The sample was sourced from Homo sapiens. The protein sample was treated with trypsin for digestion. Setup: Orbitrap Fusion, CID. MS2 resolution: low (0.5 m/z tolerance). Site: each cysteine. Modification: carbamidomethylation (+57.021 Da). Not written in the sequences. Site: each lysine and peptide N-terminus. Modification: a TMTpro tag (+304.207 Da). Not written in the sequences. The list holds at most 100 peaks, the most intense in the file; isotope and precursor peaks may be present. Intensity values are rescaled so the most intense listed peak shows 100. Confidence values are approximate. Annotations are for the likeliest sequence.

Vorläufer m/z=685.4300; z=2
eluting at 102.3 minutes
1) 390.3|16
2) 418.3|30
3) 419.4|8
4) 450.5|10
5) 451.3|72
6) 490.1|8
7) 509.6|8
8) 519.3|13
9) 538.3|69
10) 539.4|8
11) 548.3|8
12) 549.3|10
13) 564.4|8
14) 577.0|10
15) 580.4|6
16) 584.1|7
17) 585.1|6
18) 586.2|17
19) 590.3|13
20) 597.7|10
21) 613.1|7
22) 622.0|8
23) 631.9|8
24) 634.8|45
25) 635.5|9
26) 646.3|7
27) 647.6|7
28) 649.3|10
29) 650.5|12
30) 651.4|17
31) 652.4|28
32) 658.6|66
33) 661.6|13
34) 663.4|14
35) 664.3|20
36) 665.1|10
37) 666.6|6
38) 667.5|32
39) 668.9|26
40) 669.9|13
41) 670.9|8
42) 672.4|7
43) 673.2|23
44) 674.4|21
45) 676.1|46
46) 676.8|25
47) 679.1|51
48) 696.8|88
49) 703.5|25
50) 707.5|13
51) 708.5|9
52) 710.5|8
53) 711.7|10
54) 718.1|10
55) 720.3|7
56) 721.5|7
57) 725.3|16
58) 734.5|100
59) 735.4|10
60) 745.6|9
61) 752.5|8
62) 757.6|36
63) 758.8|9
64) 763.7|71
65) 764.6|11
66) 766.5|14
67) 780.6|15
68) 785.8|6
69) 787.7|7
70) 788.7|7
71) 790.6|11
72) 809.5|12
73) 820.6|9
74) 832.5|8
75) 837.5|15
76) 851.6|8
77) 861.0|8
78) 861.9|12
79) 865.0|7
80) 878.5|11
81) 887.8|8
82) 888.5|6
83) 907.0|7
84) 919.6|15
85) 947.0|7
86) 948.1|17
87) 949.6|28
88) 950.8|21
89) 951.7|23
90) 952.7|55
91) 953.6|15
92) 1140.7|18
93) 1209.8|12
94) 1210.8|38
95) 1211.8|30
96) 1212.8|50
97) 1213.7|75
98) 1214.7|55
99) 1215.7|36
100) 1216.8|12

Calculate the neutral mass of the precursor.
First m/z − 1.00728, then × 2: 1368.845 Da.

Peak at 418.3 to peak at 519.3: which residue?
Gap of 101.0 observed, consistent with residue mass 101.0 for threonine (T).

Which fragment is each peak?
[(451.3, "y1 +K"), (580.4, "y2 +E"), (667.5, "y3 +S"), (851.6, "y5 +AL"), (952.7, "y6 +T"), (418.3, "b1 +I"), (519.3, "b2 +T"), (590.3, "b3 +A"), (703.5, "b4 +L"), (790.6, "b5 +S"), (919.6, "b6 +E"), (390.3, "a1"), (676.1, "p-18^2"), (419.4, "b1 iso1"), (953.6, "y6 iso1")]

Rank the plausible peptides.
ITALSEK
Confidence in the match: firm